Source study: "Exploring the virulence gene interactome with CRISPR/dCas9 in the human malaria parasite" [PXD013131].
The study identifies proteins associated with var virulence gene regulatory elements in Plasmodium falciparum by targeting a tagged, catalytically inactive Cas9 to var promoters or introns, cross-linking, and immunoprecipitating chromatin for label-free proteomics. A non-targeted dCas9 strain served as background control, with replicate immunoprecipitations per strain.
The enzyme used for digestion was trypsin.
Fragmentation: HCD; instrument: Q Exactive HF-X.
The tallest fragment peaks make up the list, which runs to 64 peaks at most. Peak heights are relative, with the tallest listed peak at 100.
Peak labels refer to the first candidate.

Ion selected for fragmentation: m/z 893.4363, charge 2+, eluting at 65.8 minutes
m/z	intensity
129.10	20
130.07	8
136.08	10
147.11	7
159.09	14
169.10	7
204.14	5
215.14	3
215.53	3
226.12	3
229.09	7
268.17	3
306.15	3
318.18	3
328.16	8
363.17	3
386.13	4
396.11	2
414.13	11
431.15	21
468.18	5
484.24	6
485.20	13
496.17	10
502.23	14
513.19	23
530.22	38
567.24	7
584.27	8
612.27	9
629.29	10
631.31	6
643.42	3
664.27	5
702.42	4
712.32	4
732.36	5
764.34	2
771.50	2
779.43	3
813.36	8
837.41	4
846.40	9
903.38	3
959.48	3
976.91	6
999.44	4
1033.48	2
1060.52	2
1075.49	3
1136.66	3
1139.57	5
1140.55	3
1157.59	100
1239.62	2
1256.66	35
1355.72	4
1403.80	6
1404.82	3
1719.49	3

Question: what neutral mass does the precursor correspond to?
1784.858 Da; that is (m/z − 1.00728) times 2.

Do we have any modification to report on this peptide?
Modifications to report: none.

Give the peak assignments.
y1-H2O+	129.10
Imm-Y	136.08
y1+	147.11
internal TI	215.14
internal NN	229.09
internal NNV	328.16
b4-NH3+	414.13
b4+	431.15
y4+	484.24
a5+	502.23
b5-NH3+	513.19
b5+	530.22
b6-NH3+	612.27
b6+	629.29
y5+	631.31
y6+	732.36
y7+	846.40
y8+	959.48
y9+	1060.52
y10-H2O+	1139.57
y10-NH3+	1140.55
y10+	1157.59
y11-NH3+	1239.62
y11+	1256.66
y12+	1355.72

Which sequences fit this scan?
SDNNVVPTINTFYSSK
Est. probability: 99%